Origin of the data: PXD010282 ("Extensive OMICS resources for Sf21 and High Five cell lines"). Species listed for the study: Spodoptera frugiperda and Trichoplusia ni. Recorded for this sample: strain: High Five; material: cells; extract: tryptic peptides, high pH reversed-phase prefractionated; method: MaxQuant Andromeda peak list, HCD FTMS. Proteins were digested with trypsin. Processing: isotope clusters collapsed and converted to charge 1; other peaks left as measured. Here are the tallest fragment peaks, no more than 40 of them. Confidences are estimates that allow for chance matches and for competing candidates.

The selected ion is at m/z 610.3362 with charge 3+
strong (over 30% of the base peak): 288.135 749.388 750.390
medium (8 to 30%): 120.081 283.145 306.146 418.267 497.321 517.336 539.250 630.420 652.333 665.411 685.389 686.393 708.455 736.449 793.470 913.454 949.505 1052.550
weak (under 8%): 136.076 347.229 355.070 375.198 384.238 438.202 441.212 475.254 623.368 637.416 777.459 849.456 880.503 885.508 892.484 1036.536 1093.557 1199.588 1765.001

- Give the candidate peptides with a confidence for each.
  LNRLPAAGSGDM[+15.9949]IVATVK
Estimated confidence: secure, 99%

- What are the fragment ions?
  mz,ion
347.229,y(3)
384.238,b(3)
418.267,y(4)
441.212,internal PAAGSG
475.254,y(9)²⁺
497.321,b(4)
517.336,y(5)
630.420,y(6)
637.416,a(6)
665.411,b(6)
708.455,a(7)
736.449,b(7)
777.459,y(7)
793.470,b(8)
849.456,y(17)-H2O²⁺
880.503,b(9)
885.508,y(9)-CH4SO
892.484,y(8)
949.505,y(9)
1036.536,y(10)
1052.550,b(11)
1093.557,y(11)
1199.588,b(12)

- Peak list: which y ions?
  y3, y4, y5, y6, y7, y8, y9, y10 and y11.